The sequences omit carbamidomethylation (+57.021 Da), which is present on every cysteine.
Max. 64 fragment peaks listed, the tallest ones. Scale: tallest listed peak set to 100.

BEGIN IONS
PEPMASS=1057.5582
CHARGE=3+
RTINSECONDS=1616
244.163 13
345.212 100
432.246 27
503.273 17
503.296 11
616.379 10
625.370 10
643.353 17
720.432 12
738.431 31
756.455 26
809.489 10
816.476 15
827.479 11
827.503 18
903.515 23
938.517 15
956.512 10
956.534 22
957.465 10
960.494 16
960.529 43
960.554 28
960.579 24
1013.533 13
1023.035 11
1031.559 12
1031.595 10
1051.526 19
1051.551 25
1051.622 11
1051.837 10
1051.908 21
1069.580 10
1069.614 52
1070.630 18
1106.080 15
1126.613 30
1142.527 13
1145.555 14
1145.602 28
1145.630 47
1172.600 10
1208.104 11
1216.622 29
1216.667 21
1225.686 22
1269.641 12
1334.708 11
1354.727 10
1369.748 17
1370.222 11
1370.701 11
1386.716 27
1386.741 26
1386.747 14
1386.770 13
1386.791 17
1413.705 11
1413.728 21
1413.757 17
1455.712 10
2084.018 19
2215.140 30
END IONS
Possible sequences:
1) EVTVLTLAEIGVESDEVGLANAGSTVLASTPK, 0.99
Modified residues: none
Chemical formula: C137H232N34O51
Error: -2.5 ppm
Backbone bonds with an ion: 20 of 31
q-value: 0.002
Peak labels: 345.212 y3; 1069.614 b10; 960.529 y10; 738.431 b7-H2O; 1126.613 b11; 2215.140 y23; 1145.602 y12; 432.246 y4; 756.455 b7; 1051.551 precursor-H2O^3; 903.515 y9; 1225.686 b12; 956.534 b9; 1051.908 precursor-NH3^3; 1216.667 y13; 1051.526 y22^2; 2084.018 y22-H2O; 1070.630 b10 isotope; 503.273 y5; 1369.748 y15-NH3; 643.353 b6; 938.517 b9-H2O; 816.476 y8; 1013.533 y11-H2O; 244.163 y2; 1386.770 y15; 1031.559 y11; 827.479 b8; 1208.104 y25^2; 1023.035 y21^2; 1051.622 b10-H2O; 625.370 b6-H2O; 1172.600 y24^2; 809.489 b8-H2O; 1354.727 b13; 616.379 y6

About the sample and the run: Sample details: organism: Mycobacterium bovis BCG; medium: Sauton medium; extract: SDS-PAGE gel band, in-gel trypsin digest. Proteolysis: trypsin. MS used: TripleTOF 5600.